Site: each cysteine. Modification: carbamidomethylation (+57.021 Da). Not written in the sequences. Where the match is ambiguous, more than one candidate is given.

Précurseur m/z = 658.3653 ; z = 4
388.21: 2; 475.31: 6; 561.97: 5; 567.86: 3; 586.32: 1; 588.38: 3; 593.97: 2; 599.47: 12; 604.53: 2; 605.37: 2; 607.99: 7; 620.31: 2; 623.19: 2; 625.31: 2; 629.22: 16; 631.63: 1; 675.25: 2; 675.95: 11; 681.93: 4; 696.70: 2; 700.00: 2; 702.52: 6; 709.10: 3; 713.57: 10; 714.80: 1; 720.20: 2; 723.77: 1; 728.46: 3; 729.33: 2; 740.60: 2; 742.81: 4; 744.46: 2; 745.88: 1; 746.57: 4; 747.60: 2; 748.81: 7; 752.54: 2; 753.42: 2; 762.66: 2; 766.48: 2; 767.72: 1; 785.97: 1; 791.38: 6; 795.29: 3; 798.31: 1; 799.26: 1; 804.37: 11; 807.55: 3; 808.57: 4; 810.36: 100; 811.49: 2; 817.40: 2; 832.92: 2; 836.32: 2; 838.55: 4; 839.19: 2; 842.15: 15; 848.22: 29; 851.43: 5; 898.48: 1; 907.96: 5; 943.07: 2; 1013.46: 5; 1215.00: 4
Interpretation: DGKVIKGTSWETTPISIAASISKGLA, 0.99
Calculated mass: 2629.4327 Da
Mass error: -0.2 ppm
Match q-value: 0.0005
Protein match: Threonine--tRNA ligase, cytoplasmic (ths1, P87144)
Organism: Schizosaccharomyces pombe
Observed mass: 2629.432 Da
Fragment assignments:
y4	388.21
y5	475.31
y6	588.38
y8	746.57
b13^2+	702.52
b15^2+	807.55
b18^3+	629.22
b24^3+	810.36
b25^3+	848.22
y8-H2O	728.46
b17-H2O^3+	599.47
b20-H2O^3+	675.95
b21-H2O^3+	713.57
b24-H2O^3+	804.37
b16-H2O^2+ or b25-H2O^3+	842.15
y8-H2O M+1	729.33
y8 M+1	747.60

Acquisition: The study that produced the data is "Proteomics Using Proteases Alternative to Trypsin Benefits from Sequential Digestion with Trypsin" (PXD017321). The sample was obtained from Schizosaccharomyces pombe OY26. Recorded for this sample: strain: oy26; material: whole cell lysate; extract: in-gel digest with AspN. Enzyme used for proteolysis: Asp-N. Tandem mass spectra were obtained on LTQ Orbitrap Elite by means of CID fragmentation. Fragment masses are of low resolution, good to about 0.5 m/z.